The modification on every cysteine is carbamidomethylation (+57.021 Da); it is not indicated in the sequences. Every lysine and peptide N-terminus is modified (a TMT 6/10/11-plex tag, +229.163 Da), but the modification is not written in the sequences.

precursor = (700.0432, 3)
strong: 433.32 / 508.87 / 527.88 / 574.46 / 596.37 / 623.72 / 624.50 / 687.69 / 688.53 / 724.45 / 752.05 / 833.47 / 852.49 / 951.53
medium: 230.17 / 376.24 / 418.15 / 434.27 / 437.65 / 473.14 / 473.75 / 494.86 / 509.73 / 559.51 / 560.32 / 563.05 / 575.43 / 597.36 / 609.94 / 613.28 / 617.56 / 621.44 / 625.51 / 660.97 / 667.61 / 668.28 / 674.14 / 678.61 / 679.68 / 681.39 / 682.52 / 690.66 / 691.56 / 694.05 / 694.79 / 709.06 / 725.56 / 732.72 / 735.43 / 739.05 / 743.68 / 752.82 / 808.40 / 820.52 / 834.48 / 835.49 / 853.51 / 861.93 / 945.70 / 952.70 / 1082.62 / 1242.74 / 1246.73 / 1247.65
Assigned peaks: y1 +K 376.24, y2 +G 433.32, y3 +Y 596.37, y4 +Q 724.45, y5 +Q 852.49, y6 +V 951.53, y7 +M 1082.62, y9^2 +AA 613.28, b6^2 437.65, b7 +A 945.70, b7^2 473.75, b8^2 +A 508.87, b9^2 +M 574.46, b10 +V 1246.73, b10^2 623.72, b11^2 +Q 687.69, b12^2 +Q 752.05, b13^2 +Y 833.47, b14^2 +G 861.93, y5-17 835.49, prec-18^3 694.05, y2 isotope 434.27, y3 isotope 597.36, y4 isotope 725.56, y5 isotope 853.51, y6 isotope 952.70, b10 isotope 1247.65
Proposed peptides:
1) SFATHTAAMVQQYGK (prob. 99%)
Elemental formula: C88[13C]8H150N22[15N]2O26S; Protein match: Nuclear receptor coactivator 7 (NCOA7, Q8NI08); Protein's organism: Homo sapiens; Precursor neutral mass: 2097.108 Da

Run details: Sample origin: Homo sapiens. Reduction with DTT, chloroacetamide alkylation, trypsin digestion, C18 desalting, TMT10plex labeling, pooled, high-pH reversed-phase fractionation into 8 fractions; nano-LC C18 50 cm, Orbitrap Fusion, multinotch SPS-MS3 quantitation. The digestion used trypsin. Instrument and fragmentation method: Orbitrap Fusion, CID. MS2 resolution: low (0.5 m/z tolerance).